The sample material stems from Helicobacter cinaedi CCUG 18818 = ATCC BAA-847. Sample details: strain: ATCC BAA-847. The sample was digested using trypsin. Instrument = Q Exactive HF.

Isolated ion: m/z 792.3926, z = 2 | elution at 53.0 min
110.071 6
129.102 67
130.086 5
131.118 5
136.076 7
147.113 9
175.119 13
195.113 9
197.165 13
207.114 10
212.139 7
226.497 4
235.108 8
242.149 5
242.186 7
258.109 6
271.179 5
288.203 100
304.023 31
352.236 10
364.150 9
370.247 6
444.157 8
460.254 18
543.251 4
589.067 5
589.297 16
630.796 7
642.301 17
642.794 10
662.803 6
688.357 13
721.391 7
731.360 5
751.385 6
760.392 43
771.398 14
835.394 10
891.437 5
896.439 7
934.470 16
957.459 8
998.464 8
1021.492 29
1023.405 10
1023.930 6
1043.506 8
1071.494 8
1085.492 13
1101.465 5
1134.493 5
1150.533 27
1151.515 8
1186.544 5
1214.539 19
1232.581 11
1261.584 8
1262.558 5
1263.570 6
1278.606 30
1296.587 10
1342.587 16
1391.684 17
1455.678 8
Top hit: KIQESYM(+15.99)VEGDLR
Match probability: 99%
Modified residues: oxidation on M7; Chemical formula: C67H110N18O24S; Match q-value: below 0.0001; Protein match: Small ribosomal subunit protein uS13 (rpsM, A0AAI8MLR9); Position in protein: 59-71; Precursor neutral mass: 1582.771 Da; Order not fixed by the main ion series: G10-D11
Matched peaks:
110.071 6 none
129.102 67 none
130.086 5 none
131.118 5 none
136.076 7 imm. Y
147.113 9 none
175.119 13 y1
195.113 9 none
197.165 13 none
207.114 10 none
212.139 7 none
226.497 4 none
235.108 8 none
242.149 5 none
242.186 7 b2
258.109 6 none
271.179 5 y2-NH3
288.203 100 y2
304.023 31 none
352.236 10 b3-H2O
364.150 9 none
370.247 6 b3
444.157 8 none
460.254 18 y4
543.251 4 y9²⁺
589.067 5 none
589.297 16 y5
630.796 7 none
642.301 17 none
642.794 10 none
662.803 6 y11-H2O²⁺
688.357 13 y6
721.391 7 none
731.360 5 b6-H2O
751.385 6 none
760.392 43 precursor-CH4SO²⁺
771.398 14 y7-CH4SO
835.394 10 y7
891.437 5 none
896.439 7 none
934.470 16 none
957.459 8 none
998.464 8 y8
1021.492 29 y9-CH4SO
1023.405 10 none
1023.930 6 none
1043.506 8 none
1071.494 8 none
1085.492 13 y9
1101.465 5 none
1134.493 5 none
1150.533 27 y10-CH4SO
1151.515 8 none
1186.544 5 none
1214.539 19 y10
1232.581 11 b11-CH4SO
1261.584 8 none
1262.558 5 none
1263.570 6 none
1278.606 30 none
1296.587 10 b11
1342.587 16 y11
1391.684 17 y12-CH4SO
1455.678 8 y12